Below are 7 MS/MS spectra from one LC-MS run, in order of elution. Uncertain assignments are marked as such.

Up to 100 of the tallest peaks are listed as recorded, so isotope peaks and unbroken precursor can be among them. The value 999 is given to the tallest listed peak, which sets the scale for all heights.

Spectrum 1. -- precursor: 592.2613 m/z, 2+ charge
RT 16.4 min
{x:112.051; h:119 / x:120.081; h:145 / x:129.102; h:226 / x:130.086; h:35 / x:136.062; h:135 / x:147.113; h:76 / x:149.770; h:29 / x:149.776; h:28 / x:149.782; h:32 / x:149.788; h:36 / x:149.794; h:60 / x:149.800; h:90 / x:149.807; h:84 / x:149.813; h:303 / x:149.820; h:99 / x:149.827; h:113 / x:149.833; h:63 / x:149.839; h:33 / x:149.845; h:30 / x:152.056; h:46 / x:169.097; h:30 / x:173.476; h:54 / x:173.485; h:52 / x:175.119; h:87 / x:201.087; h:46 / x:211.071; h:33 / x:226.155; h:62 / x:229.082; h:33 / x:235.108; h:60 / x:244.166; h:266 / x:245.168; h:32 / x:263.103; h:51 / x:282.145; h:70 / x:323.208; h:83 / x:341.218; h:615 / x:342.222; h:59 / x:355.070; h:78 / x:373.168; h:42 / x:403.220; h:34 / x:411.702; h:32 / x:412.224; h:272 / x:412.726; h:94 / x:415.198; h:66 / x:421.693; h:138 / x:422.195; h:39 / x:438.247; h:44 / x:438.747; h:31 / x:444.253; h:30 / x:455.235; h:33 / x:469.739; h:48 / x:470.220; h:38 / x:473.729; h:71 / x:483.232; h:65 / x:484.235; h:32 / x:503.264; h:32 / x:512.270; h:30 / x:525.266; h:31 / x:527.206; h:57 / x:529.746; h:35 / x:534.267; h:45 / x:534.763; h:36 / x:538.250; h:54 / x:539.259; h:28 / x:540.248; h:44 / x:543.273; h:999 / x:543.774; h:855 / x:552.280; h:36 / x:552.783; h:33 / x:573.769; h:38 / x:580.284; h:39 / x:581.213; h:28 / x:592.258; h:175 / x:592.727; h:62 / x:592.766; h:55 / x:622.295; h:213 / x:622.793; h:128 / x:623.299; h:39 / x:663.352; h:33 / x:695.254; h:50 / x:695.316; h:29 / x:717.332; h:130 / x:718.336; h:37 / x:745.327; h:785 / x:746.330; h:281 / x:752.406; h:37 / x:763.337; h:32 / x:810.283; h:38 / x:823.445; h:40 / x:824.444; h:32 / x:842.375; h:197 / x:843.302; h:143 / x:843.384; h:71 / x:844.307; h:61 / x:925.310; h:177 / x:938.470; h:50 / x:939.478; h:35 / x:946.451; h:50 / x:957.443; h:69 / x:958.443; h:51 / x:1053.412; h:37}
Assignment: FDAS[+79.9663]RGEPPK
P(correct): 0.99
Assignments:
147.113	y1
244.166	y2
341.218	y3
263.103	b2
843.302	b7
129.102	y1-H2O
130.086	y1-NH3
226.155	y2-H2O
323.208	y3-H2O
752.406	y7-H3PO4
823.445	y8-H3PO4
412.224	y8-H3PO4^2+
938.470	y9-H3PO4
469.739	y9-H3PO4^2+
745.327	b7-H3PO4
373.168	b7-H3PO4^2+
842.375	b8-H3PO4
421.693	b8-H3PO4^2+
470.220	b9-H3PO4^2+
235.108	a2
543.273	prec-H3PO4^2+
592.258	prec^2+
120.081	immonium F
245.168	y2 iso1
342.222	y3 iso1
412.726	y8-H3PO4^2+ iso1
422.195	b8-H3PO4^2+ iso1
543.774	prec-H3PO4^2+ iso1
746.330	b7-H3PO4 iso1
824.444	y8-H3PO4 iso1
843.384	b8-H3PO4 iso1
844.307	b7 iso1
939.478	y9-H3PO4 iso1

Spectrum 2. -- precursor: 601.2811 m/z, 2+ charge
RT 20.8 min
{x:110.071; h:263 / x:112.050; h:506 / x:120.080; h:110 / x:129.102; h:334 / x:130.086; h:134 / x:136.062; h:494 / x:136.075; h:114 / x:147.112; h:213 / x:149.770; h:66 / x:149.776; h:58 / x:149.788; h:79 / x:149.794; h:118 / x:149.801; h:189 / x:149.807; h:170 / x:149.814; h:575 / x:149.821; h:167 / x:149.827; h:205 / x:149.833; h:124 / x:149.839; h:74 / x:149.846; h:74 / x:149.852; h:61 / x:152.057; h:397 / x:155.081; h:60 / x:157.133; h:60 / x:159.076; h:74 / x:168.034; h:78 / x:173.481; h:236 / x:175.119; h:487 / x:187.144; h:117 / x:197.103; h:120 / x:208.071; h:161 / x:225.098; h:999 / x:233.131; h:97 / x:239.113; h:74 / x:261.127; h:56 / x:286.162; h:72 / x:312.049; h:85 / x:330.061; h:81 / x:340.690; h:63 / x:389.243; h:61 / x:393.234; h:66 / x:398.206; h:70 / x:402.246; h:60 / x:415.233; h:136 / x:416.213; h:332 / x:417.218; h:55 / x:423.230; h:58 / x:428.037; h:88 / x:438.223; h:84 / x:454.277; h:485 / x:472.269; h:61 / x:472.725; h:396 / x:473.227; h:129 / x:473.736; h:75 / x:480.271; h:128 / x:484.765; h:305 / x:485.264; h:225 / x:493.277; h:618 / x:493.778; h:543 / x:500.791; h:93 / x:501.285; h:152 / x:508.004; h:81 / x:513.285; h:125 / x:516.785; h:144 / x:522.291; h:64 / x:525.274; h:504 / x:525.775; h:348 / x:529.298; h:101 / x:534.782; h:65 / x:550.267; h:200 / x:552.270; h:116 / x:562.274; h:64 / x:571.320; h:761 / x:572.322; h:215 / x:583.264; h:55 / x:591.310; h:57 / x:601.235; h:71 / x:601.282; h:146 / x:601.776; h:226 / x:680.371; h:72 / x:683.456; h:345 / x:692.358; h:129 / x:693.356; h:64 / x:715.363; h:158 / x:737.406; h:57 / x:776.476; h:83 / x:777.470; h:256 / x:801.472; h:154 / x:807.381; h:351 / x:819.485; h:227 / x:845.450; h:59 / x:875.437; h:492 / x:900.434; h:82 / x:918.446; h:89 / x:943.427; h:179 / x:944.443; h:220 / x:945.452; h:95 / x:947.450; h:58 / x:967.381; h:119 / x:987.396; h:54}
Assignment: AWHDTSDTIR
P(correct): 0.90
Assignments:
175.119	y1
591.310	y5
692.358	y6
807.381	y7
944.443	y8
472.725	y8^2+
601.282	prec^2+
110.071	immonium H
473.227	y8^2+ iso1
693.356	y6 iso1
945.452	y8 iso1

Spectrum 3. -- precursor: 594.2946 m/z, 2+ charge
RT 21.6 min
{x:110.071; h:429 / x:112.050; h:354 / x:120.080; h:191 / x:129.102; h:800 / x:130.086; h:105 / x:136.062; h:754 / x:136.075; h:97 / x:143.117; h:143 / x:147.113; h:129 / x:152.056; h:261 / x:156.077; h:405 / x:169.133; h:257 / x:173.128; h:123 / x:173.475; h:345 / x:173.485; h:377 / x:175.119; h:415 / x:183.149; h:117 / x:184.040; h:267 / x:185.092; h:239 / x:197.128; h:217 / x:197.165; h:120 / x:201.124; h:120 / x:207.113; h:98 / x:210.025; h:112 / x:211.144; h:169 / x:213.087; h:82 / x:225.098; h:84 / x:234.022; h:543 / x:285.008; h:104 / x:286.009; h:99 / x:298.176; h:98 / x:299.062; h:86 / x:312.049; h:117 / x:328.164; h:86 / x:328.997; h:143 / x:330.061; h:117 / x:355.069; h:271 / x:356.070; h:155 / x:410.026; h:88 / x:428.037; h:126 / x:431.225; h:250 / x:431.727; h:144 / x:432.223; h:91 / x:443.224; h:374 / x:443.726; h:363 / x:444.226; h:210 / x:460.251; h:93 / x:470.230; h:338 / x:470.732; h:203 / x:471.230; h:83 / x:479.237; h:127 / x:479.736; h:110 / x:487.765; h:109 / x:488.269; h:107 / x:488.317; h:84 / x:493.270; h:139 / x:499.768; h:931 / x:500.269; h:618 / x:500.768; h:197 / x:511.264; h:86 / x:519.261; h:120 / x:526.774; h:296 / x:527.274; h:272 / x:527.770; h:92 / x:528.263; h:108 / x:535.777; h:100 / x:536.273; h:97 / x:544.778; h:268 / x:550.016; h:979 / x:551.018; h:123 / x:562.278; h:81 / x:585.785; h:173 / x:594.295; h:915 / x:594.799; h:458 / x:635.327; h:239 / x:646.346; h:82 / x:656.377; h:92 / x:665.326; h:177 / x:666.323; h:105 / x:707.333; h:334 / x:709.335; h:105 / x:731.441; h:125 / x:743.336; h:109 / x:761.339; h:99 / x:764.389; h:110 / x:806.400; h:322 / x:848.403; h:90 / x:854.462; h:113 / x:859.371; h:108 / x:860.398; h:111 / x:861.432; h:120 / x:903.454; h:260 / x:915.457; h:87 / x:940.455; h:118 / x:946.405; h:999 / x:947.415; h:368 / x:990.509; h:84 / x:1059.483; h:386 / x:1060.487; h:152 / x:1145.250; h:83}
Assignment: KISY[+79.9663]GVGVER
P(correct): 0.90
Assignments:
175.119	y1
460.251	y4
859.371	y7
946.405	y8
1059.483	y9
443.224	y4-NH3
585.785	prec-NH3^2+
594.295	prec^2+
136.075	immonium Y
444.226	y4-NH3 iso1
594.799	prec^2+ iso1
947.415	y8 iso1
1060.487	y9 iso1

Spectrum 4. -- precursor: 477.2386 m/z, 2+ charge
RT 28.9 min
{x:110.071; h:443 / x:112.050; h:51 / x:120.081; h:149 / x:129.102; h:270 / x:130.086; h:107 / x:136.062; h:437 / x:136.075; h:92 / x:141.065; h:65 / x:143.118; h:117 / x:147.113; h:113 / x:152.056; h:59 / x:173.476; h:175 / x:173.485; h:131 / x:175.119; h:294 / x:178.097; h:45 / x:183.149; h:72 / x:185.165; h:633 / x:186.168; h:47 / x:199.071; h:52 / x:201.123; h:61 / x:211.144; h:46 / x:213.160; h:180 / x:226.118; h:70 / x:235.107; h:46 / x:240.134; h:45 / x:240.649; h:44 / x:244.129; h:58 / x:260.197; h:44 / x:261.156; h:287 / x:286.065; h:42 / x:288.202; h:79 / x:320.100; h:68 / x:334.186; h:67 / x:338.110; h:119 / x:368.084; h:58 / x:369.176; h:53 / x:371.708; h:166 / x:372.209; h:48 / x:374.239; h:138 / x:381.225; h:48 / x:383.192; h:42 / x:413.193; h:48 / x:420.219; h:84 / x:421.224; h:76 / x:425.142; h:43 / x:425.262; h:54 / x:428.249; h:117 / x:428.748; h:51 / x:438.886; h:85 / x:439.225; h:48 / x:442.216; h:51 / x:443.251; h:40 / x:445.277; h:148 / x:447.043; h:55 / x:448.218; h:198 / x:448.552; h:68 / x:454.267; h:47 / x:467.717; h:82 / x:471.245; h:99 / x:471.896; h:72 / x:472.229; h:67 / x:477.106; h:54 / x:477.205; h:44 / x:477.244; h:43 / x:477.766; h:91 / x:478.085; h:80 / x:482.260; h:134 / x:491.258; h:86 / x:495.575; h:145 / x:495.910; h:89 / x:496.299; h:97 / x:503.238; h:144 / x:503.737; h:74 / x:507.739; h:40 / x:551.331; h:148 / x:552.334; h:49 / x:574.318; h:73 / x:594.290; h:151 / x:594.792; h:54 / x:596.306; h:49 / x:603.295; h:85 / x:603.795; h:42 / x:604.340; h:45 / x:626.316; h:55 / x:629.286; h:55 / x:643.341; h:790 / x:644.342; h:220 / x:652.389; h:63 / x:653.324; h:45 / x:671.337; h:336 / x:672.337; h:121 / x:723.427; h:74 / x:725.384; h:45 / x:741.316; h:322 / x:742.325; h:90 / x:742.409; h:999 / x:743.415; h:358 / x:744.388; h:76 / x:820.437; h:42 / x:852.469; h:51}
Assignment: IVS[+79.9663]EALNK
P(correct): 0.99
Assignments:
147.113	y1
261.156	y2
374.239	y3
445.277	y4
574.318	y5
741.316	y6
213.160	b2
129.102	y1-H2O
130.086	y1-NH3
244.129	y2-NH3
643.341	y6-H3PO4
742.409	y7-H3PO4
371.708	y7-H3PO4^2+
482.260	b5-H3PO4
185.165	a2
428.249	prec-H3PO4^2+
368.084	internal S[+79.9663]EA
186.168	a2 iso1
372.209	y7-H3PO4^2+ iso1
428.748	prec-H3PO4^2+ iso1
644.342	y6-H3PO4 iso1
742.325	y6 iso1
743.415	y7-H3PO4 iso1

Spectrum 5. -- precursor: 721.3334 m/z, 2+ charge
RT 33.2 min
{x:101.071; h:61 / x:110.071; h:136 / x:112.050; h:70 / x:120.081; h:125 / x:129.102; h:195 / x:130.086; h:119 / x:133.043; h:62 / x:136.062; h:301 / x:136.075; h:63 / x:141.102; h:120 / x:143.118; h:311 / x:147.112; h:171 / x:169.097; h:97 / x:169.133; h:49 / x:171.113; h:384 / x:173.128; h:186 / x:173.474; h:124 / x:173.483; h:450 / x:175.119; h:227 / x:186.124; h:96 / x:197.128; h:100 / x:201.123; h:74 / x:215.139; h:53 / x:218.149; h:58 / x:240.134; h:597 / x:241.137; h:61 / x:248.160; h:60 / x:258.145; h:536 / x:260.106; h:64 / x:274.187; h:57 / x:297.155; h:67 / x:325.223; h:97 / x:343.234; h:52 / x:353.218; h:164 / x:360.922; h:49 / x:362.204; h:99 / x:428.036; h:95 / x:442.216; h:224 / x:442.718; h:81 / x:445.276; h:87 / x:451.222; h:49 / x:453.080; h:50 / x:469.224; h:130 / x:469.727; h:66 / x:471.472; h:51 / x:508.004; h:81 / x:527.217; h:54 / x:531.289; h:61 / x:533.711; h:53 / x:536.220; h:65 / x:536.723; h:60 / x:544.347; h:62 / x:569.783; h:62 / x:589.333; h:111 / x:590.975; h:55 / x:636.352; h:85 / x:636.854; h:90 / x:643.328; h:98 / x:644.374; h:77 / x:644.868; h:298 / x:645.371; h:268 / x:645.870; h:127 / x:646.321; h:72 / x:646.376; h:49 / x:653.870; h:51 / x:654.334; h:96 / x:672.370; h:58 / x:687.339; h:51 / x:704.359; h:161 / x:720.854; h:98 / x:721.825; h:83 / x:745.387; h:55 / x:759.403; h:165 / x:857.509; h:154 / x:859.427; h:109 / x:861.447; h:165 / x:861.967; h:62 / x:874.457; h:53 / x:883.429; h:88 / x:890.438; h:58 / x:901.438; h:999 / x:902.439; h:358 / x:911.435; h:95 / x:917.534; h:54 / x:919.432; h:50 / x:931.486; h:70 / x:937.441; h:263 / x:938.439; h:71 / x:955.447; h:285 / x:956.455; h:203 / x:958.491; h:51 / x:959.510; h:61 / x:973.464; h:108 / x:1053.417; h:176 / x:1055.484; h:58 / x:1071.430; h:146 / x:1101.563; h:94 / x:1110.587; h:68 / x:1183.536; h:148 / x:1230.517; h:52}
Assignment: no reliable match

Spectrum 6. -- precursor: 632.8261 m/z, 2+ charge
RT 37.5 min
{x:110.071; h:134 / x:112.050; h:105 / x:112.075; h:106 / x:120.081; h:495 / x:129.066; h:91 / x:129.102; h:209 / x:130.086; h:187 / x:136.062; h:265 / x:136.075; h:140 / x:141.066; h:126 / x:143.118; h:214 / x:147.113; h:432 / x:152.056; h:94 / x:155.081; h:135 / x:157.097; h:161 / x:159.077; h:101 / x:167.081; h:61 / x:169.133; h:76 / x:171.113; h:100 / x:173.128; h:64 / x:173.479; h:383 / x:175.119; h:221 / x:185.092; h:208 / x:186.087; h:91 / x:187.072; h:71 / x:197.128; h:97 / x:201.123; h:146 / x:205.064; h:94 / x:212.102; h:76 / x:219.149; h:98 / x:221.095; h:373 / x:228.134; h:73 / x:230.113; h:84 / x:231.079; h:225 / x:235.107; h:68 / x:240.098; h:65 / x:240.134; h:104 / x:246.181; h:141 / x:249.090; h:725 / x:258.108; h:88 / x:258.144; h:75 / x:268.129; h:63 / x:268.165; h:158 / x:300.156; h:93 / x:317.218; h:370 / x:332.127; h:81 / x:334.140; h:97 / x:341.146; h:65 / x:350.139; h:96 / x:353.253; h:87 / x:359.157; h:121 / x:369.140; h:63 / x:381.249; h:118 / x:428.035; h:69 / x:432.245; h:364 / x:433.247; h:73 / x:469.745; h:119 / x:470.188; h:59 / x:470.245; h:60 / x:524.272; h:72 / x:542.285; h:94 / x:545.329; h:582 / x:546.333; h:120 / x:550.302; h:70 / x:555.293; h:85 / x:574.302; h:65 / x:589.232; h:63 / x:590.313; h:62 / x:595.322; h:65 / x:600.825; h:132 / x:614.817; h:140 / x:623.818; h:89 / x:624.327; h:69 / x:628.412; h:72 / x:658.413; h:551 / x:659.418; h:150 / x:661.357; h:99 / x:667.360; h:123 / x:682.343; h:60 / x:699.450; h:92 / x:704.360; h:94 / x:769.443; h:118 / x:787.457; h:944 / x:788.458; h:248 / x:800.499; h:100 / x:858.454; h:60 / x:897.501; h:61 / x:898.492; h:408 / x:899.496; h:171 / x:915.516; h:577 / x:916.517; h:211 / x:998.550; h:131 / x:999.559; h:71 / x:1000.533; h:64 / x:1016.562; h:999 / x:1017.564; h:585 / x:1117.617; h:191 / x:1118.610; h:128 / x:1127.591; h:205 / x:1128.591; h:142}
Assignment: M[+15.9949]TTQEILDAVK
P(correct): 0.99
Assignments:
147.113	y1
246.181	y2
317.218	y3
432.245	y4
545.329	y5
658.413	y6
787.457	y7
915.516	y8
1016.562	y9
1117.617	y10
249.090	b2
350.139	b3
129.102	y1-H2O
130.086	y1-NH3
769.443	y7-H2O
897.501	y8-H2O
898.492	y8-NH3
998.550	y9-H2O
550.302	y10-H2O^2+
185.092	b2-CH4SO
231.079	b2-H2O
332.127	b3-H2O
589.232	b5-H2O
221.095	a2
600.825	prec-CH4SO^2+
623.818	prec-H2O^2+
143.118	internal AV-CO
159.077	internal DA-CO
171.113	internal AV
187.072	internal DA
212.102	internal TQ-H2O
230.113	internal TQ
240.098	internal QE-H2O
258.108	internal QE
300.156	internal LDA
341.146	internal TQE-H2O
359.157	internal TQE
433.247	y4 iso1
546.333	y5 iso1
659.418	y6 iso1
788.458	y7 iso1
899.496	y8-NH3 iso1
916.517	y8 iso1
999.559	y9-H2O iso1
1017.564	y9 iso1

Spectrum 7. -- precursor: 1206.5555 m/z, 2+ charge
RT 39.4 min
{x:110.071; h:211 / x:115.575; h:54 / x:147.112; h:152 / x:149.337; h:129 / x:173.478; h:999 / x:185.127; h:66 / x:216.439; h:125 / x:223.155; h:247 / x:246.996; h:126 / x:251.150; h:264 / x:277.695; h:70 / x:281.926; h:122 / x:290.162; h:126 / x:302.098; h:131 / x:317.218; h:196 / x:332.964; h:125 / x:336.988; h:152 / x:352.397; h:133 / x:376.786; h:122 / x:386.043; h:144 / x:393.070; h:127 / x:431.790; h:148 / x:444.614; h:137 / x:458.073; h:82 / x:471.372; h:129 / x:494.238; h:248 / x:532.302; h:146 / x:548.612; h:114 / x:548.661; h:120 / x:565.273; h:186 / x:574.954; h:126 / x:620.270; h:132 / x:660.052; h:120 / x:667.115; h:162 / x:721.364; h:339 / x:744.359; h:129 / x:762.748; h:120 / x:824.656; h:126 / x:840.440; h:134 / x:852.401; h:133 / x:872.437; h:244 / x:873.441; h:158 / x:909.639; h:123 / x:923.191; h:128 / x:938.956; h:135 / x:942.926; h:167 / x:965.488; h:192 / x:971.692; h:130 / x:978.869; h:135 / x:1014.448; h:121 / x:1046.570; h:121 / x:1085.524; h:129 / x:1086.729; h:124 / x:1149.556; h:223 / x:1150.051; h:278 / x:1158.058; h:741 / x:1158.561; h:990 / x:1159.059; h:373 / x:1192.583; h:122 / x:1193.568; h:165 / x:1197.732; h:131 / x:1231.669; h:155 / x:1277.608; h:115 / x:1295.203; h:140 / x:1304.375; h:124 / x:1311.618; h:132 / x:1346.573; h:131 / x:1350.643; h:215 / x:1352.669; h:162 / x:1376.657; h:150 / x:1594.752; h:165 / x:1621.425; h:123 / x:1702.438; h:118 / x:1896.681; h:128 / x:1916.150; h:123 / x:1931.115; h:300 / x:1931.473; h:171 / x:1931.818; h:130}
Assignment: HLGADAGVMISAS[+79.9663]HNPVEDNGIK
P(correct): 0.55
Lower-ranked matches: HLGADAGVMIS[+79.9663]ASHNPVEDNGIK (0.35)
Assignments for the leading candidate:
147.112	y1
317.218	y3
251.150	b2
494.238	b5
565.273	b6
721.364	b8
852.401	b9
965.488	b10
290.162	b3-H2O
1192.583	b13-H3PO4
223.155	a2
110.071	immonium H

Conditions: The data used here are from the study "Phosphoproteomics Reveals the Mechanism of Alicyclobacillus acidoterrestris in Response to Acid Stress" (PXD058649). Source species: Alicyclobacillus acidoterrestris. The sample: material: cells; medium: AAM medium. The proteins were cleaved with trypsin. Note that the data were acquired on Q Exactive HF with HCD fragmentation.